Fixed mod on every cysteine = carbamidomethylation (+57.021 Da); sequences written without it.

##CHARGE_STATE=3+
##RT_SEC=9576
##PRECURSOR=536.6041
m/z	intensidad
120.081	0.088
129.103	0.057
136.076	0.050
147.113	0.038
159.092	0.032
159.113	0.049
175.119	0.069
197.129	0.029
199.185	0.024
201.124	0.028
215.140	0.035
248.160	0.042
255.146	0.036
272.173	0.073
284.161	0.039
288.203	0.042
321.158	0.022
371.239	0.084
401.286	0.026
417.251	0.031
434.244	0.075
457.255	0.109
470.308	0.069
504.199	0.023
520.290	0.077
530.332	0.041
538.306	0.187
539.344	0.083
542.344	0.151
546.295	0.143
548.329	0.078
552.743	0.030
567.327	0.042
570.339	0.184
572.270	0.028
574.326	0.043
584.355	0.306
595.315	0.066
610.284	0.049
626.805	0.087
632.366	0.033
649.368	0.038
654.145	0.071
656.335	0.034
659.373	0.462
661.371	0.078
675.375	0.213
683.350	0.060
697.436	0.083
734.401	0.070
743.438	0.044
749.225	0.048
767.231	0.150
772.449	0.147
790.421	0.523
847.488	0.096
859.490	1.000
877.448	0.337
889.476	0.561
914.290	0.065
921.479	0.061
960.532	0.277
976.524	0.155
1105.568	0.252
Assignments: 147.113 = y1 +K, 248.160 = y2 +T, 434.244 = y3 +W, 976.524 = y7, 1105.568 = y8 +E, 626.805 = y9++ +M[+15.9949], 683.350 = y10++ +L, 129.103 = y1-H2O, 159.092 = imm W
Matches: {"AGNLM[+15.9949]EWDKLWTK": 0.90}
Formula: C73H110N18O21S; Calculated mass: 1606.7814 Da; Mass error: +5.7 ppm; Cleavages seen: 7 of 12; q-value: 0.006

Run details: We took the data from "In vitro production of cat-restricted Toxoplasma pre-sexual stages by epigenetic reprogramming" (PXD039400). Organisms in this study: Homo sapiens and Toxoplasma gondii RH. Experimental condition: strain: RH AP2XII-1 mAID / AP2XI-2 mAID; material: infected human foreskin fibroblast cells; genotype: AP2XII-1 and AP2XI-2 conditional double knockdown (auxin-inducible degron); treatment: indole-3-acetic acid (AP2 depletion); time: 48 h; medium: DMEM with 10% fetal bovine serum. Proteolysis was carried out with trypsin. The measurements were made on Q Exactive HF.